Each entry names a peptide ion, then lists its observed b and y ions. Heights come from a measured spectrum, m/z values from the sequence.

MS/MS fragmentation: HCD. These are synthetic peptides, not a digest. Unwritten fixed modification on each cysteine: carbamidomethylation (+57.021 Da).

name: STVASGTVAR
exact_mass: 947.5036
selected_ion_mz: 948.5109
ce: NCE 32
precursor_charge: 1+
m_z: [175.119, 359.193, 604.294, 246.156, 703.362, 345.224, 446.225, 288.155, 661.363]
y: [100, 19, 17, 12, 11, 10, 10, 9, 8]
ann: ["y1", "b4", "b7", "y2", "b8", "y3", "b5", "b3", "y7"]

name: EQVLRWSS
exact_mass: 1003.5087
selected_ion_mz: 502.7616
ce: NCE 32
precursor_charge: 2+
m_z: [747.415, 648.346, 535.262, 258.108, 106.050, 193.082, 626.362, 357.177, 379.161, 875.473, 374.211]
y: [100, 89, 55, 21, 13, 10, 7, 4, 3, 3, 2]
ann: ["y6", "y5", "y4", "b2", "y1", "y2", "b5", "b3", "y3", "y7", "y6^2"]

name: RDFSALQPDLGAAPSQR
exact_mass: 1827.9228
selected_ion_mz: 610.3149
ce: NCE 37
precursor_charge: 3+
m_z: [577.273, 686.358, 818.416, 1011.522, 690.357, 487.262, 799.442, 662.354, 558.299, 1030.495, 629.337, 914.469, 175.119, 244.135, 506.236, 915.468, 390.210, 272.135, 303.178, 345.682]
y: [100, 98, 76, 65, 62, 58, 53, 44, 33, 31, 27, 23, 18, 10, 9, 7, 6, 4, 3, 2]
ann: ["b5", "y7", "b7", "y10", "b6", "y4", "y8", "y13^2", "y5", "b9", "y6", "y9", "y1", "y4^2", "b4", "b8", "y3", "b2", "y2", "b6^2"]

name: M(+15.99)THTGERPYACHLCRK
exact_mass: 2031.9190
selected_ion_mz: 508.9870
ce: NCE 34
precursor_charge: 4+
m_z: [595.619, 549.933, 463.245, 576.329, 824.396, 602.789, 516.250, 463.711, 147.113, 437.213, 629.302, 660.777, 773.872, 713.388, 288.668, 357.197, 386.149, 454.229, 580.761, 249.090, 415.185, 873.418]
y: [100, 99, 71, 70, 60, 52, 51, 41, 27, 25, 25, 25, 24, 19, 18, 10, 10, 10, 10, 9, 9, 8]
ann: ["y14^3", "y13^3", "y3", "y4", "y13^2", "y9^2", "y12^3", "b8^2", "y1", "y6^2", "y15^3", "b11^2", "y12^2", "y5", "y4^2", "y5^2", "b3", "y10^3", "b10^2", "b2", "b7^2", "y6"]

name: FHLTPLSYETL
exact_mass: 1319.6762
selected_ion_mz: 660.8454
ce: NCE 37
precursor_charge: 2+
m_z: [285.135, 233.150, 499.266, 398.219, 132.102, 796.435, 959.499, 709.403, 1088.541, 398.721, 596.319, 923.472, 298.663, 355.205, 480.253]
y: [100, 77, 66, 62, 36, 25, 16, 12, 12, 6, 4, 3, 2, 2, 2]
ann: ["b2", "y2", "b4", "b3", "y1", "b7", "b8", "b6", "b9", "b7^2", "b5", "y8", "b5^2", "b6^2", "b8^2"]

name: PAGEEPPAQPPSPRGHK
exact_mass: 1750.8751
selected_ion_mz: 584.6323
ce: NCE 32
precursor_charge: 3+
m_z: [634.847, 875.485, 438.246, 484.204, 778.432, 581.257, 749.346, 169.097, 877.405, 355.161, 792.400, 827.918, 226.119, 389.720, 147.113, 681.379, 1171.633, 594.347, 699.368, 1003.543, 803.392, 1074.580, 763.889, 1268.686]
y: [100, 95, 59, 35, 33, 27, 24, 19, 19, 15, 12, 11, 8, 7, 5, 5, 5, 4, 4, 4, 3, 3, 2, 2]
ann: ["y12^2", "y8", "y8^2", "b5", "y7", "b6", "b8", "b2", "b9", "b4", "y15^2", "y16^2", "b3", "y7^2", "y1", "y6", "y11", "y5", "y13^2", "y9", "b16^2", "y10", "y14^2", "y12"]

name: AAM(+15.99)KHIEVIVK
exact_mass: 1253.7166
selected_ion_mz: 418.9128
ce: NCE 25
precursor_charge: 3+
m_z: [448.737, 556.828, 592.347, 505.279, 147.113, 587.376, 399.202, 143.081, 458.334, 246.181, 350.734, 896.466, 483.311, 700.460, 278.139, 837.519, 334.681, 554.813, 359.265, 555.271, 1009.550, 797.397, 290.117, 418.212, 668.355, 965.614]
y: [100, 98, 80, 78, 70, 53, 40, 38, 34, 31, 23, 22, 20, 20, 18, 18, 16, 16, 14, 13, 12, 8, 6, 6, 4, 2]
ann: ["b8^2", "y9^2", "y10^2", "b9^2", "y1", "y5", "b7^2", "b2", "y4", "y2", "y6^2", "b8", "y8^2", "y6", "b5^2", "y7", "b6^2", "b10^2", "y3", "b5", "b9", "b7", "b3", "b4", "b6", "y8"]